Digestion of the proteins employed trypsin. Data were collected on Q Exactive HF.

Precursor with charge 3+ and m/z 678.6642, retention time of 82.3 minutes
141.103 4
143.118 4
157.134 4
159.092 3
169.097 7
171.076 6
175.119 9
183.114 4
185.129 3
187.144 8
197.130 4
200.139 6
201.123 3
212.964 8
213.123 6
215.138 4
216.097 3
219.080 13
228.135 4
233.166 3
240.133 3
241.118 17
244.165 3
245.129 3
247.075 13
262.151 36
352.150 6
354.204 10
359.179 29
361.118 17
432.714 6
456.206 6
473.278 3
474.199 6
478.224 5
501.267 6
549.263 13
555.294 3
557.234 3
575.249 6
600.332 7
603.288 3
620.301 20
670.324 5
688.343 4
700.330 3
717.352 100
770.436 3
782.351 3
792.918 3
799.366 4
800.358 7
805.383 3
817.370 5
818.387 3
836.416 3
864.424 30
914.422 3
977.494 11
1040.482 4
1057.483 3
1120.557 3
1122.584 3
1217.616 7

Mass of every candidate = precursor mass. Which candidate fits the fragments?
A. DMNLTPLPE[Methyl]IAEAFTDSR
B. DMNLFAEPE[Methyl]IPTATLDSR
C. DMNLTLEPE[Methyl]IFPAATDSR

C
Matched b and y ions: 7 for A, 5 for B and 20 for C.

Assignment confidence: 90%
Ion assignments: y(7) 717.35 | y(2) 262.15 | y(8) 864.42 | y(7)(2+) 359.18 | y(6) 620.30 | b(3) 361.12 | int(PE[Methyl]) 241.12 | y(5) 549.26 | b(2) 247.08 | a(2) 219.08 | y(9) 977.49 | int(PE[Methyl]I) 354.20 | y(1) 175.12 | int(LT-CO) 187.14 | y(11) 1217.62 | b(7)-NH3 800.36 | int(PA) 169.10 | int(PE[Methyl]-CO) 213.12 | y(8)(2+) 432.71 | b(4) 474.20 | b(5) 575.25 | int(PE[Methyl]IF) 501.27 | int(NL-CO) 200.14 | int(PAATD) 456.21 | y(4) 478.22 | b(6)-H2O 670.32 | b(7) 817.37 | int(LT) 215.14 | int(NL) 228.14 | int(LT-H2O) 197.13 | int(PA-CO) 141.10 | b(7)-H2O 799.37 | b(6) 688.34 | b(9) 1057.48 | y(7)-NH3 700.33 | b(5)-H2O 557.23 | y(10) 1120.56 | y(2)-NH3 245.13 | int(PAA) 240.13 | b(8) 914.42